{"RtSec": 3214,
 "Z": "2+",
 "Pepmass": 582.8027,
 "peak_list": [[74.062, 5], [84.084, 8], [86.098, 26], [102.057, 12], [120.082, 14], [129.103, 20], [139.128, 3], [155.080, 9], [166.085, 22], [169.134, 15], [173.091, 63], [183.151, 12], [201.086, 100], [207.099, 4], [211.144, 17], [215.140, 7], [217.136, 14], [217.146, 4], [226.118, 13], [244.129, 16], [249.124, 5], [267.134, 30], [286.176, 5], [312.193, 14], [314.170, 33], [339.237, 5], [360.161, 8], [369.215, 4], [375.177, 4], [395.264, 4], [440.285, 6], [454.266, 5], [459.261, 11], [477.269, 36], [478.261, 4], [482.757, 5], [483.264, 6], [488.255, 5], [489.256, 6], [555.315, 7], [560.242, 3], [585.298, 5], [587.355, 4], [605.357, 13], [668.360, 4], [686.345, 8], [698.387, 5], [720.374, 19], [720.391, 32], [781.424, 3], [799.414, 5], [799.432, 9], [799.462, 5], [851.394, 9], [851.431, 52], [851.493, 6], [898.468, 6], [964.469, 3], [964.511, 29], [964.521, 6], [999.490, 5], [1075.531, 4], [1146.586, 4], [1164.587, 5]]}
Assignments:
166.085  y1
267.134  y2
477.269  y4
605.357  y5
720.391  y6
851.431  y7
964.521  y8
482.757  y8 2+
201.086  b2
314.170  b3
560.242  b5
898.468  b8
249.124  y2-H2O
459.261  y4-H2O
587.355  y5-H2O
1075.531  y9-H2O
173.091  a2
286.176  a3
1164.587  parent
183.151  internal-PL-CO
211.144  internal-PL
215.140  internal-LT
244.129  internal-DK
312.193  internal-PLT
339.237  internal-KPL
360.161  internal-LMD
440.285  internal-KPLT
454.266  internal-DKPL
488.255  internal-LMDK
74.062  immonium T
86.098  immonium L/I
102.057  immonium E
120.082  immonium F
Best candidate: AELMDKPLTF (0.99)
Mods: none
Chemical formula: C53H85N11O16S
Theoretical neutral mass: 1163.5896 Da
Mass error: +1.0 ppm
Intensity explained: 70%
Cleavages seen: 7 of 9
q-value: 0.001
Protein: Tubulinyl-Tyr carboxypeptidase 2 (VASH2, Q86V25)
Position in protein: 213-222
Species: Homo sapiens
Residues whose order the peaks leave open: A1-E2, P7-L8

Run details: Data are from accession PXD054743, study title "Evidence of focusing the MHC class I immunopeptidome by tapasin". The sample comes from Homo sapiens. Sample conditions: strain: LCL 721.220; material: B-lymphoblast cell line; genotype: HLA-B*44:05 W147A mutant with tapasin; extract: MHC class I immunoaffinity purified peptides, acid eluted; fraction: 3. Note that the peptides were measured with no protease digestion. The instrument in this experiment was TripleTOF 5600.